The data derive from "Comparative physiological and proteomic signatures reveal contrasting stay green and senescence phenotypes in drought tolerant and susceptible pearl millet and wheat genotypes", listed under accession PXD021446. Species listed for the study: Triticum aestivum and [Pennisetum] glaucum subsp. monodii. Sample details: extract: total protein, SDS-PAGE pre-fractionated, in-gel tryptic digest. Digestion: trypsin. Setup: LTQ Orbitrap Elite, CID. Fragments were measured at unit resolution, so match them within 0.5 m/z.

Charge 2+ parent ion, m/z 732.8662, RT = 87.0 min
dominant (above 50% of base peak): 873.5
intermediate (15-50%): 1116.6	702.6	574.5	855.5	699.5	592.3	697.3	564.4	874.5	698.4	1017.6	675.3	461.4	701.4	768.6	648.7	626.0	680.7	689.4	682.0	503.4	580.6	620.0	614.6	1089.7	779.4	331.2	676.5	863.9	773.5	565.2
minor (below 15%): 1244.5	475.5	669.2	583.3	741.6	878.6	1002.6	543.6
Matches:
1. YVLSEPTNLVQDS - 99%
Error: +2.4 ppm
Share of listed intensity explained: 40%
Cleavages seen: 6 of 12
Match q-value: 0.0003
Marked peaks:
  675.3 y6
  873.5 y8
  1002.6 y9
  592.3 b5
  689.4 b6
  1017.6 b9
  1116.6 b10
  331.2 y3-H2O
  855.5 y8-H2O
  574.5 b5-H2O
  874.5 y8 M+1